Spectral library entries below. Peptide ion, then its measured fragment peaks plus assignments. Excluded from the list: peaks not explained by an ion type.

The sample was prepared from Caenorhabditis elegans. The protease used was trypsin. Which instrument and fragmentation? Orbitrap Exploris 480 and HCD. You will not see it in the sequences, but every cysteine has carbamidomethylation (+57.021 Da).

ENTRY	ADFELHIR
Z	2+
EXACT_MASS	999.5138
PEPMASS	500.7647
#,ProductMz,intensity (%),label
1,120.080,100,imm. F
2,159.076,20,a2+
3,175.118,32,y1+
4,187.070,11,b2+
5,288.201,15,y2+
6,325.190,11,y5-H2O++
7,407.732,23,y6++
8,425.262,35,y3+
9,465.246,19,y7++
10,538.344,53,y4+
11,576.267,12,b5+
12,667.388,38,y5+
13,814.452,29,y6+
14,929.478,11,y7+
Match probability: 99%